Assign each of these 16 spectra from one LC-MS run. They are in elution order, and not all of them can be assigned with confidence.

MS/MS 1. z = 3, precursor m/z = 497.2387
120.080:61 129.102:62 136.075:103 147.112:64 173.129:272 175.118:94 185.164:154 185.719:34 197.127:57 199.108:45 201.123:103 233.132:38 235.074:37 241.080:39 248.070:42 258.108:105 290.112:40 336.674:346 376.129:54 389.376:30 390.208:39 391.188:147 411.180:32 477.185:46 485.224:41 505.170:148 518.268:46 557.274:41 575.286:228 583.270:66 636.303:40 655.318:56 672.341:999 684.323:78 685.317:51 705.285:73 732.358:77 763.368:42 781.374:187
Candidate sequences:
1) SISC[+57.0215]QEIPGQQSR (confidence 0.99)
Precursor mass error: -3.2 ppm
Annotated peaks:
mz,ion
175.118,y1
390.208,y3
518.268,y4
575.286,y5
672.341,y6
336.674,y6++
201.123,b2
705.285,b6
557.274,y5-H2O
655.318,y6-NH3
173.129,a2
248.070,SC[+57.0215] internal
258.108,QE internal
376.129,SC[+57.0215]Q internal
505.170,SC[+57.0215]QE internal

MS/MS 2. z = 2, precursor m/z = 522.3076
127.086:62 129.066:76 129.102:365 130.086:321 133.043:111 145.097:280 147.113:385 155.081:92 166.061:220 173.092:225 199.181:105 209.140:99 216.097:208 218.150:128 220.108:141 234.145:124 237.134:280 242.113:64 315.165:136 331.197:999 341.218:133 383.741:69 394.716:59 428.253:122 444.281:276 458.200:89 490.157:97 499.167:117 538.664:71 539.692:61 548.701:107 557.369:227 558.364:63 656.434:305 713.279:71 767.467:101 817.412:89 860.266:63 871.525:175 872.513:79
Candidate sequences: none found

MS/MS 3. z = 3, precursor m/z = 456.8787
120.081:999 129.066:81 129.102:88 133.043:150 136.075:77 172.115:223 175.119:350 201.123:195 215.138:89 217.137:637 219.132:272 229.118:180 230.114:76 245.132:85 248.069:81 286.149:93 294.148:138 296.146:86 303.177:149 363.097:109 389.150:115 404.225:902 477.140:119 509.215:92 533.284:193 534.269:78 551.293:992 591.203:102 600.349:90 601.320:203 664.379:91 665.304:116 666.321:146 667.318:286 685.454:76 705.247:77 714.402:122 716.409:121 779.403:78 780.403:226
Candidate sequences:
1) VEC[+57.0215]SDNLFTQR (confidence 0.99)
Precursor mass error: +0.2 ppm
Annotated peaks:
mz,ion
175.119,y1
303.177,y2
404.225,y3
551.293,y4
664.379,y5
229.118,b2
389.150,b3
591.203,b5
705.247,b6
286.149,y2-NH3
533.284,y4-H2O
534.269,y4-NH3
201.123,a2
230.114,TQ internal
248.069,C[+57.0215]S internal
363.097,C[+57.0215]SD internal
477.140,C[+57.0215]SDN internal
120.081,immonium F
133.043,immonium C(cam)

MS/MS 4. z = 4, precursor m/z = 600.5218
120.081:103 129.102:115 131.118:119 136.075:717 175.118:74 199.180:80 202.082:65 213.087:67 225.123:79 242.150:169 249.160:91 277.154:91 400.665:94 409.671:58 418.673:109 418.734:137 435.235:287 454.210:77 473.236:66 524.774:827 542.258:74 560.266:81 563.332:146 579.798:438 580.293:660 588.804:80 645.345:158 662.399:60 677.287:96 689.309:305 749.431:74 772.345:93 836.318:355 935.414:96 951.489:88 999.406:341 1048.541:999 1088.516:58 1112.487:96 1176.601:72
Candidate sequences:
1) DERFEQSASNFYQQQAEGHK (confidence 0.60)
Annotated peaks:
mz,ion
1088.516,y9
677.287,b5
129.102,y1-H2O
120.081,immonium F
136.075,immonium Y

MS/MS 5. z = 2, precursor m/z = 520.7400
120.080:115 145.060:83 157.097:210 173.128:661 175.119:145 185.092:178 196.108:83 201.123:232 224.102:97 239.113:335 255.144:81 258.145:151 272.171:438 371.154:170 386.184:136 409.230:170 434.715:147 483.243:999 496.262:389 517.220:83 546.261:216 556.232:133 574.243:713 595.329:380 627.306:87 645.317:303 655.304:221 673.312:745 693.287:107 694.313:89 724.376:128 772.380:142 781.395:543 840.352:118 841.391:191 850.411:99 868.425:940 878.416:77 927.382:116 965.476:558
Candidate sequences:
1) LSFEEMER (confidence 0.75)
Annotated peaks:
mz,ion
175.119,y1
693.287,y5
840.352,y6
927.382,y7
201.123,b2
173.128,a2
120.080,immonium F

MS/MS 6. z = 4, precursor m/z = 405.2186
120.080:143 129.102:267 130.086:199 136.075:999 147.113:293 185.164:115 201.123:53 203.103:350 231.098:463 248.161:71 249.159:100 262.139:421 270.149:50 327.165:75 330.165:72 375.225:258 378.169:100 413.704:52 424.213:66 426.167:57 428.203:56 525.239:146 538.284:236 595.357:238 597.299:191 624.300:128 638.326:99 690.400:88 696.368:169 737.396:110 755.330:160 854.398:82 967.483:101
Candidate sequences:
1) TEVSSNHVLIYLDK (confidence 0.99)
Precursor mass error: +2.7 ppm
Annotated peaks:
mz,ion
147.113,y1
262.139,y2
375.225,y3
538.284,y4
231.098,b2
330.165,b3
755.330,b7
378.169,b7++
854.398,b8
967.483,b9
129.102,y1-H2O
130.086,y1-NH3
203.103,a2
136.075,immonium Y

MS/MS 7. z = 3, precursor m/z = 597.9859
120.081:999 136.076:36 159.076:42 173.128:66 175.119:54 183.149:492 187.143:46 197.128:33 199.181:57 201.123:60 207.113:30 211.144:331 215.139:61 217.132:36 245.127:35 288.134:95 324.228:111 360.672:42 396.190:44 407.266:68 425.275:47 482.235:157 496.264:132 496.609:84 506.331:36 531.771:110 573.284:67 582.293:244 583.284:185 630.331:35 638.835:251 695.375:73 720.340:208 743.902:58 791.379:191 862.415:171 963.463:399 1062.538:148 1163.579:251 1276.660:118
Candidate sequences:
1) ASFPIITVTAAHSGTYR (confidence 0.99)
Precursor mass error: +2.4 ppm
Annotated peaks:
mz,ion
175.119,y1
583.284,y5
720.340,y6
360.672,y6++
791.379,y7
396.190,y7++
862.415,y8
963.463,y9
482.235,y9++
1062.538,y10
531.771,y10++
1163.579,y11
582.293,y11++
1276.660,y12
638.835,y12++
695.375,y13++
743.902,y14++
159.076,b2
573.284,y11-H2O++
288.134,b3-H2O
173.128,TV-CO internal
183.149,PI-CO internal
187.143,IT-CO internal
197.128,IT-H2O internal
201.123,TV internal
211.144,PI internal
215.139,IT internal
217.132,FP-CO internal
245.127,FP internal
324.228,PII internal
425.275,PIIT internal
120.081,immonium F
136.076,immonium Y

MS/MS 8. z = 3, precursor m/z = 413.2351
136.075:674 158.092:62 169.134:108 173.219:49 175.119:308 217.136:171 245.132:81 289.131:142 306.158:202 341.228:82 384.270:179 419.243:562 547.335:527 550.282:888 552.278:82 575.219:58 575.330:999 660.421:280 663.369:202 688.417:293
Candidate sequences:
1) RLAAYLMLMR (confidence 0.99)
Precursor mass error: -0.0 ppm
Annotated peaks:
mz,ion
175.119,y1
306.158,y2
419.243,y3
550.282,y4
663.369,y5
341.228,b3
575.330,b5
688.417,b6
158.092,y1-NH3
289.131,y2-NH3
547.335,a5
660.421,a6
217.136,LM-CO internal
245.132,LM internal
136.075,immonium Y

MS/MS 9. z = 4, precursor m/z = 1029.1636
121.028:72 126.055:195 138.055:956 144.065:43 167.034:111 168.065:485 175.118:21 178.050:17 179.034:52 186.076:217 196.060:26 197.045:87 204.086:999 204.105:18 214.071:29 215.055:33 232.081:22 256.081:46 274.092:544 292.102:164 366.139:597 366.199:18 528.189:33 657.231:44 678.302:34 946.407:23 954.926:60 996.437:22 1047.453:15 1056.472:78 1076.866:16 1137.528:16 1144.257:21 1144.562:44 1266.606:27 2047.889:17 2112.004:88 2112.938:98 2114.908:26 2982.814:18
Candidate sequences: no reliable match

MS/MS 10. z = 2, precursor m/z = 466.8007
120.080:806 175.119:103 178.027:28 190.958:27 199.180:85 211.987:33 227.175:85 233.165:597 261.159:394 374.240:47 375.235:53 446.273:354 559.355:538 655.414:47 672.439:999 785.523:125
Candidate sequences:
1) LFIQVKGK (confidence 0.80)
Annotated peaks:
mz,ion
559.355,y5
672.439,y6
261.159,b2
374.240,b3
655.414,y6-NH3
233.165,a2
120.080,immonium F

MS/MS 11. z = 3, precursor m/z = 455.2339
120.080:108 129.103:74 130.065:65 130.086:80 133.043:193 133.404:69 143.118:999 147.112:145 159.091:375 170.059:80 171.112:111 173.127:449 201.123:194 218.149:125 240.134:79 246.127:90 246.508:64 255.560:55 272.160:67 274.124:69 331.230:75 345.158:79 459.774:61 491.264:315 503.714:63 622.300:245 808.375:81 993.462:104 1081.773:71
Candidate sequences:
1) GISLANWMC[+57.0215]LAK (confidence 0.99)
Precursor mass error: +0.8 ppm
Annotated peaks:
mz,ion
147.112,y1
218.149,y2
331.230,y3
491.264,y4
622.300,y5
808.375,y6
993.462,y8
171.112,b2
129.103,y1-H2O
130.086,y1-NH3
201.123,y2-NH3
240.134,b3-H2O
143.118,a2
272.160,SLA internal
345.158,C[+57.0215]LA internal
133.043,immonium C(cam)
159.091,immonium W

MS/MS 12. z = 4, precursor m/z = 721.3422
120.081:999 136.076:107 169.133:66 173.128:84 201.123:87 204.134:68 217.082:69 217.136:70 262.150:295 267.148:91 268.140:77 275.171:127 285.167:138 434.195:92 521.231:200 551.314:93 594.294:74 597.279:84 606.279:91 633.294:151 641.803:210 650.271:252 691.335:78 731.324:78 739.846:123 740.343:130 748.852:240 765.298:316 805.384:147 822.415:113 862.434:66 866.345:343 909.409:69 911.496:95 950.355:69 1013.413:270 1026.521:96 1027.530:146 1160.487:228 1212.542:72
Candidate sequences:
1) QRPPDLDTSSNAVDLLFFTDESGDSR (confidence 0.99)
Precursor mass error: +1.1 ppm
Annotated peaks:
mz,ion
262.150,y2
434.195,y4
521.231,y5
650.271,y6
765.298,y7
866.345,y8
1013.413,y9
1160.487,y10
285.167,b2
594.294,b5
822.415,b7
606.279,b11++
641.803,b12++
691.335,b13++
748.852,b14++
805.384,b15++
268.140,b2-NH3
597.279,b11-H2O++
633.294,b12-NH3++
739.846,b14-H2O++
740.343,b14-NH3++
217.082,DT internal
120.081,immonium F
Probably mixed in: IMNGEADAMSLDGGFVYIAGK [z=3] - y2 204.134, y3 275.171, y5 551.314, y9 911.496, y10 1026.521

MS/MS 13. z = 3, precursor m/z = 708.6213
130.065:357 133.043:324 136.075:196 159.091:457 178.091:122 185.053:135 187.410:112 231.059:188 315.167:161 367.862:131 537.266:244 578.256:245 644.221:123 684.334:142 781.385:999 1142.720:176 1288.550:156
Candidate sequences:
1) DDINSYEC[+57.0215]WC[+57.0215]PFGFEGK (confidence 0.90)
Precursor mass error: +0.9 ppm
Annotated peaks:
mz,ion
537.266,y5
684.334,y6
781.385,y7
231.059,b2
315.167,y3-H2O
578.256,PFGFE internal
133.043,immonium C(cam)
136.075,immonium Y
159.091,immonium W

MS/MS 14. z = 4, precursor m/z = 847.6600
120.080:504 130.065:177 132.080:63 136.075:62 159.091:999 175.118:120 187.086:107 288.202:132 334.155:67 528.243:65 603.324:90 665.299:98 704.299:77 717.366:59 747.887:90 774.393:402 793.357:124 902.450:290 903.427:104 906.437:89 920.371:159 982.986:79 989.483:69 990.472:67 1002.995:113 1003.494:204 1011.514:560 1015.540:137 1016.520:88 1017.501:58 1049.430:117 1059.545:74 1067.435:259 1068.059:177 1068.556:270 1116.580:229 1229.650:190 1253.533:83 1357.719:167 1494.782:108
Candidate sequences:
1) AGFGNQESEFWLGNENLHQLTLQGNWELR (confidence 0.99)
Precursor mass error: +1.2 ppm
Annotated peaks:
mz,ion
175.118,y1
288.202,y2
603.324,y4
717.366,y5
774.393,y6
902.450,y7
1015.540,y8
1116.580,y9
1229.650,y10
1357.719,y11
1494.782,y12
747.887,y12++
982.986,y16++
1011.514,y17++
1068.059,y18++
704.299,b7
920.371,b9
1067.435,b10
1253.533,b11
1002.995,y17-NH3++
1059.545,y18-NH3++
1049.430,b10-H2O
334.155,FW internal
120.080,immonium F
159.091,immonium W
1003.494,y17-NH3++ isotope
1068.556,y18++ isotope

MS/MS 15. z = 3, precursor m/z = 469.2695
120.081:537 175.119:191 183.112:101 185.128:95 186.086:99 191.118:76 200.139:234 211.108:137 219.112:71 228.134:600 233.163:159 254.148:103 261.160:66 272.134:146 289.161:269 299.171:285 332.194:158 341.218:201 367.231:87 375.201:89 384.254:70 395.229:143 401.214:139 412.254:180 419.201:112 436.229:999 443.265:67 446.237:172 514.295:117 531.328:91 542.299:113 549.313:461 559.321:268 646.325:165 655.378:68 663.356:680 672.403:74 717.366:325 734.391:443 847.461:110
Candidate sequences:
1) LNLAFIANLFNR (confidence 0.99)
Precursor mass error: -0.8 ppm
Annotated peaks:
mz,ion
175.119,y1
289.161,y2
436.229,y3
549.313,y4
663.356,y5
734.391,y6
228.134,b2
341.218,b3
412.254,b4
559.321,b5
672.403,b6
272.134,y2-NH3
419.201,y3-NH3
646.325,y5-NH3
717.366,y6-NH3
211.108,b2-NH3
395.229,b4-NH3
542.299,b5-NH3
655.378,b6-NH3
200.139,a2
531.328,a5
185.128,LA internal
186.086,AN internal
191.118,AF-CO internal
219.112,AF internal
233.163,FI-CO internal
261.160,FI internal
299.171,NLA internal
332.194,LAF internal
375.201,NLF internal
446.237,NLAF internal
120.081,immonium F

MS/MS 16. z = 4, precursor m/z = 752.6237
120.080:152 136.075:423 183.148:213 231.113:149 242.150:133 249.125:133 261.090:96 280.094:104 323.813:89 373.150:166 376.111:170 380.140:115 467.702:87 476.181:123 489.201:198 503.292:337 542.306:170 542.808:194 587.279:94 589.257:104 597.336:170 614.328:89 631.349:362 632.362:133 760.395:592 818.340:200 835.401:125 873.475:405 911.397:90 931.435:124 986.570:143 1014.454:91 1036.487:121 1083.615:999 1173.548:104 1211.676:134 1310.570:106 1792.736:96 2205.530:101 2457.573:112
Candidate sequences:
1) MSEQLNDLTYDMEILQPLLEQGASLR (confidence 0.90)
Precursor mass error: -0.7 ppm
Annotated peaks:
mz,ion
503.292,y5
631.349,y6
760.395,y7
873.475,y8
986.570,y9
1083.615,y10
542.306,y10++
1211.676,y11
476.181,b4
589.257,b5
818.340,b7
931.435,b8
1310.570,b11
614.328,y6-NH3
597.336,y11-H2O++
1014.454,b9-H2O
242.150,QL internal
261.090,ME internal
489.201,DMEI internal
136.075,immonium Y
542.808,y10++ isotope

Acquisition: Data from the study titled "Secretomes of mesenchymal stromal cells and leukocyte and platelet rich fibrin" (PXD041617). The sample material stems from Homo sapiens. Sample conditions: material: L-PRF conditioned medium; extract: conditioned medium, 3 kDa ultrafiltration. Cleavage enzyme: trypsin. Precursors were fragmented using HCD; instrument: LTQ Orbitrap Elite.